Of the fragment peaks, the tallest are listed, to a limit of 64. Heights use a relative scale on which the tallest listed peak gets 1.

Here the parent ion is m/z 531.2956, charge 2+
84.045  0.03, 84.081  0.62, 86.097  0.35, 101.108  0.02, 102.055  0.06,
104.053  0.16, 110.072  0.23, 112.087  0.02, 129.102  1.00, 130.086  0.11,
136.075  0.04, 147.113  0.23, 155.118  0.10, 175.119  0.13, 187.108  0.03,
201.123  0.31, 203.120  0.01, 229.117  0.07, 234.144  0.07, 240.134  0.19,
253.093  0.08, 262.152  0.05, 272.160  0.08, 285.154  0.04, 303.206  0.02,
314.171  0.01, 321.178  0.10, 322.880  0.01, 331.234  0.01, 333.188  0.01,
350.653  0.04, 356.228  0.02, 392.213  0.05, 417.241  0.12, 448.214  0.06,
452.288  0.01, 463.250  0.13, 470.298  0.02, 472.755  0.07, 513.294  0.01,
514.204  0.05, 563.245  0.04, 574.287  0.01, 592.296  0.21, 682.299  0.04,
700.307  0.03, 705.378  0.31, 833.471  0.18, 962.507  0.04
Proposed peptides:
* VEKLEAASSK	almost certain, 99%
Modifications: none
Chemical formula: C45H80N12O17
Calculated mass: 1060.5764 Da
Backbone bonds with an ion: 9 of 9
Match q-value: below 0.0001
Taxon: Arabidopsis thaliana
Fragment ions:
imm E-18 84.045
imm K-17 84.081
imm L/I 86.097
imm K 101.108
imm E 102.055
y1-18 129.102
y1-17 130.086
y1 147.113
a2 201.123
b2 229.117
y2 234.144
internal LEA 314.171
y3 321.178
y4 392.213
y8(2+) 417.241
b4-18 452.288
y5 463.250
b4 470.298
y9-18(2+) 472.755
y6-18 574.287
y6 592.296
y7 705.378
y8 833.471
y9 962.507

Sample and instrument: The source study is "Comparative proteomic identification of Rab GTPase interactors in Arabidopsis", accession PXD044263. Derived from Arabidopsis thaliana. The sample: strain: Col-0; material: roots; treatment: naphthyl acetic acid; dose: 5 µM; time: 3 days after treatment (17 days growth); medium: 0.3x Murashige and Skoog, 1% sucrose, liquid; extract: anti-GFP co-immunoprecipitation of crosslinked microsomes. Proteolysis: trypsin. Which instrument? Q Exactive.